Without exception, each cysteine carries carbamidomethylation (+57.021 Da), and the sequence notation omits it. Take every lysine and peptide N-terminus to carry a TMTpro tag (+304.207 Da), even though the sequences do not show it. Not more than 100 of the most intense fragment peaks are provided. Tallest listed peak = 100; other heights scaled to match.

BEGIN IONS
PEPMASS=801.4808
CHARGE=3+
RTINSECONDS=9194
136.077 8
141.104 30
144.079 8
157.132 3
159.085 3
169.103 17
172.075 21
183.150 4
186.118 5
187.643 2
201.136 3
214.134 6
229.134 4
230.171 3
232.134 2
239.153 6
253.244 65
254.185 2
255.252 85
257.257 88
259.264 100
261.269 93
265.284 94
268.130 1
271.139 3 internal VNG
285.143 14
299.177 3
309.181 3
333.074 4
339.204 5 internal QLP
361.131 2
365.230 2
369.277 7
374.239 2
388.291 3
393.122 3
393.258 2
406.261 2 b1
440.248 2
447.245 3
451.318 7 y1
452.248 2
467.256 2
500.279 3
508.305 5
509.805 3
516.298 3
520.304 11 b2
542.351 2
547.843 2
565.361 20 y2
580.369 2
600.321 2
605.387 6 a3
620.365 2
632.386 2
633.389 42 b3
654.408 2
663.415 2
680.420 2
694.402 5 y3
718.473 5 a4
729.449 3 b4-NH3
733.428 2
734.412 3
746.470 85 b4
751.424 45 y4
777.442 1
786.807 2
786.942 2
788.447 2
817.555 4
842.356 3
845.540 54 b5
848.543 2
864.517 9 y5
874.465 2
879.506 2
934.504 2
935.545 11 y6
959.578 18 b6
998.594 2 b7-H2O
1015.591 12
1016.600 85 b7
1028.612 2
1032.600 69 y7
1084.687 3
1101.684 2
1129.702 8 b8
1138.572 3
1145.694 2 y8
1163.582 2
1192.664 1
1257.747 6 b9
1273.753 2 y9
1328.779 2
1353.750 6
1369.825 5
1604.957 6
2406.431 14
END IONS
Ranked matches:
1. TNLLVNGIQLPALGENK 99%
Formula: C95[13C]14H186N24[15N]4O31
Precursor mass error: +0.7 ppm
Backbone bonds with an ion: 16 of 16
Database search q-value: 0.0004
Observed mass: 2401.421 Da
Residues the ladder does not order: none

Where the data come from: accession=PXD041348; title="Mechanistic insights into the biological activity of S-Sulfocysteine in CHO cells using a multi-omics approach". Taxonomy: Cricetulus griseus. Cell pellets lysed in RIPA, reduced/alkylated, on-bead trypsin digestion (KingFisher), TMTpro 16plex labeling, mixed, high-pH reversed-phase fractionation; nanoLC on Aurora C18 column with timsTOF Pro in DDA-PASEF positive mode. Recorded for this sample: run type: fraction series; strain: CHO-K1 GS; material: cells; extract: tryptic peptides, high pH reversed-phase fraction; fraction: fraction 4. Cleavage enzyme: trypsin. Acquisition was done on timsTOF Pro.